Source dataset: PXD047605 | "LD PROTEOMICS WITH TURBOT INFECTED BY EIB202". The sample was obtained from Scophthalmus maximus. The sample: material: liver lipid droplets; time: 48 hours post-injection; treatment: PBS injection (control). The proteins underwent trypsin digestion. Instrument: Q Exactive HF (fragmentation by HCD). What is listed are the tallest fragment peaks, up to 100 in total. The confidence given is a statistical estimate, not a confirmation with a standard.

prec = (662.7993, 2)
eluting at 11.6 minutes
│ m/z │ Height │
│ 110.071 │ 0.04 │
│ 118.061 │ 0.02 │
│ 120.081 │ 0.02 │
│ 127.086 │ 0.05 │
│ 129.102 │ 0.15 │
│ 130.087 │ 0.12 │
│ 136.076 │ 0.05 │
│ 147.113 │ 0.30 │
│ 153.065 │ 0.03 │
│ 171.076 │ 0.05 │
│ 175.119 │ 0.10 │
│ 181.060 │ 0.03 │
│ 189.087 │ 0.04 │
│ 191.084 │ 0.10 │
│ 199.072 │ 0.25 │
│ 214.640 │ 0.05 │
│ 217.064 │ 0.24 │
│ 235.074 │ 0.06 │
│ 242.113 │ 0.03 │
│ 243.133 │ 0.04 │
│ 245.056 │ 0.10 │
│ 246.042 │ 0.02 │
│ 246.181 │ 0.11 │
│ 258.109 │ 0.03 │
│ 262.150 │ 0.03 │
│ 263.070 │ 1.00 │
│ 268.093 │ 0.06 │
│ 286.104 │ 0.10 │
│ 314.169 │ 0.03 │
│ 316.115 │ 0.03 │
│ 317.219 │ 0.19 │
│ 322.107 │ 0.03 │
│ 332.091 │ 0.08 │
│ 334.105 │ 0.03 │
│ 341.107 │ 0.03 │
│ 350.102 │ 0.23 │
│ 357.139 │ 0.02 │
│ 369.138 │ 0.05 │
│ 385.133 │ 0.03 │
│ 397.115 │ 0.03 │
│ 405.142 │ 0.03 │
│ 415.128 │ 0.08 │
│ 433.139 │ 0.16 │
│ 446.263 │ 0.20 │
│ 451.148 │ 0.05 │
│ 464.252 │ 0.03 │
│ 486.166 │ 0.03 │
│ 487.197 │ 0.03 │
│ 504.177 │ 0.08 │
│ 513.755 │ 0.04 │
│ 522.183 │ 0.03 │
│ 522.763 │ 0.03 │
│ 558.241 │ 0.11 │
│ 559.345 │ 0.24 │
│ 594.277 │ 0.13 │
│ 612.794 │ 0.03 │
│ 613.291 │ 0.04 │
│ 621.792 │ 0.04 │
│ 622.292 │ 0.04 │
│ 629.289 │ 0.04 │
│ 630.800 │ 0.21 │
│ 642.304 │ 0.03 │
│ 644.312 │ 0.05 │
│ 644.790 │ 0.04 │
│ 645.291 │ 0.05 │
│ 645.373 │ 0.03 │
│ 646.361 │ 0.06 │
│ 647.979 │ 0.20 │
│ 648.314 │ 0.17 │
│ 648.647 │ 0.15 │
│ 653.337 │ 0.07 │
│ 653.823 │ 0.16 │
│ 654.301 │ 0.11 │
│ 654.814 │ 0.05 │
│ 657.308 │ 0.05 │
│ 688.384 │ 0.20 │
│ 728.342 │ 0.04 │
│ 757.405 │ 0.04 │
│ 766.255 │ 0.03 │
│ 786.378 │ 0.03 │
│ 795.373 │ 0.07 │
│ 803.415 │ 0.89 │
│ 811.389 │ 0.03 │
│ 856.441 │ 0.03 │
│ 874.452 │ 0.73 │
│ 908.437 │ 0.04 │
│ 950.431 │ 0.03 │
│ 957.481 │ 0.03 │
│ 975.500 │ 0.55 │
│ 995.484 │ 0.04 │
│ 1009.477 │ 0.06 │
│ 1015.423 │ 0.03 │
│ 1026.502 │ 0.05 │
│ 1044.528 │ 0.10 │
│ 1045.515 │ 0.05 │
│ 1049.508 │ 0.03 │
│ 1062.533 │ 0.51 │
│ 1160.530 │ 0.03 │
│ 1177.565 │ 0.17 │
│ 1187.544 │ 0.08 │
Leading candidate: M(ox)DSTAN(deam)EIEAVK (prob. 99%)
PTMs: oxidation on M1 and deamidation on N6
Molecular formula: C53H89N13O24S
Cleavages seen: 11 of 11
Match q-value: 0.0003
Fragment matches: 147.113 is y1, 246.181 is y2, 317.219 is y3, 446.263 is y4, 559.345 is y5, 688.384 is y6, 803.415 is y7, 874.452 is y8, 975.500 is y9, 1062.533 is y10, 1177.565 is y11, 263.070 is b2, 350.102 is b3, 451.148 is b4, 522.183 is b5, 766.255 is b7, 129.102 is y1-H2O, 130.087 is y1-NH3, 856.441 is y8-H2O, 957.481 is y9-H2O, 1044.528 is y10-H2O, 1045.515 is y10-NH3, 522.763 is y10-H2O++, 1160.530 is y11-NH3, 199.072 is b2-CH4SO, 245.056 is b2-H2O, 286.104 is b3-CH4SO, 332.091 is b3-H2O, 433.139 is b4-H2O, 504.177 is b5-H2O, 1015.423 is b10-CH4SO, 235.074 is a2, 322.107 is a3, 630.800 is precursor-CH4SO++, 171.076 is int ST-H2O, 189.087 is int ST, 243.133 is int EI, 314.169 is int IEA, 316.115 is int AN(deam)E